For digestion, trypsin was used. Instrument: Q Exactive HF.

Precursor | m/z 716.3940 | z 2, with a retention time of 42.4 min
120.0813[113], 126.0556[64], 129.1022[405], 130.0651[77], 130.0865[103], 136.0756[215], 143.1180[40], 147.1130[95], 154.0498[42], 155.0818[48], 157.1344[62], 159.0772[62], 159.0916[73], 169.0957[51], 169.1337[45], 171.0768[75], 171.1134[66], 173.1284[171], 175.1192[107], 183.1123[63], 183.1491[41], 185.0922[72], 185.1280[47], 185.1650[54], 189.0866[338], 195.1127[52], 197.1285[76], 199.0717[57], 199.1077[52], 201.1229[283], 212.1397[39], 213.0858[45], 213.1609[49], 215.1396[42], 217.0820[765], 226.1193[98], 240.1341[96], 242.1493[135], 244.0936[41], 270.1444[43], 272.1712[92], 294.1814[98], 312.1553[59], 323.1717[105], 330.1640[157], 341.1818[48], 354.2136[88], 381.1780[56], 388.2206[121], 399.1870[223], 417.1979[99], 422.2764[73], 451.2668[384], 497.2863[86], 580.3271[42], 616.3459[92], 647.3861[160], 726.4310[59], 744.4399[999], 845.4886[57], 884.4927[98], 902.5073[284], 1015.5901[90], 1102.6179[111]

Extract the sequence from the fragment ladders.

A neutral mass of 1430.773 Da follows from the precursor at m/z 716.3940 with charge 2+.

The y-ion series, read from the C-terminus, with a start of 19.018 (water plus a proton):
y1 147.1130: +128.0952 = K
y2 294.1814: +147.0684 = F
y3 422.2764: +128.0950 = K
y5 647.3861: +225.1097 = a gap that fits P + Q (order open)
y6 744.4399: +97.0538 = P
y7 845.4886: +101.0487 = T
y8 902.5073: +57.0187 = G
y9 1015.5901: +113.0828 = L/I
y10 1102.6179: +87.0278 = S
From the end of the y ladder to the whole peptide (MH+): 329.16 = a gap of unknown composition

We read the b series from the N-terminus, starting from a proton (1.007):
b2 217.0820: +216.0747 = a gap that fits C + L/I, or D + T, or E + S (order open)
b3 330.1640: +113.0820 = L/I
b4 417.1979: +87.0339 = S

What the steps support is [gap 216.0747]LSLGTP[gap 225.1097]KFK; they leave the rest open. Mass does not tell L from I, so L stands for either.

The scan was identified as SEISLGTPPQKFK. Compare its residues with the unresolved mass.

216.0747 Da is SE, whose residues add up to 216.075.
225.1097 Da is PQ, whose residues add up to 225.111.
Peptide mass: 1430.777 Da (calculated).

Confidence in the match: near certain, 99%
Marked peaks: {"120.0813": "imm. F", "129.1022": "y1-H2O+", "130.0865": "y1-NH3+", "143.1180": "internal LG-CO", "147.1130": "y1+", "159.0772": "internal GT", "171.1134": "internal LG", "173.1284": "internal IS-CO", "183.1123": "internal IS-H2O", "189.0866": "a2+", "195.1127": "internal PP", "199.0717": "b2-H2O+", "199.1077": "internal TP", "201.1229": "internal IS", "217.0820": "b2+", "226.1193": "internal PQ", "294.1814": "y2+", "312.1553": "b3-H2O+", "323.1717": "internal PPQ", "330.1640": "b3+", "354.2136": "internal PQK", "399.1870": "b4-H2O+", "417.1979": "b4+", "422.2764": "y3+", "451.2668": "internal PPQK", "647.3861": "y5+", "744.4399": "y6+", "845.4886": "y7+", "884.4927": "y8-H2O+", "902.5073": "y8+", "1015.5901": "y9+", "1102.6179": "y10+"}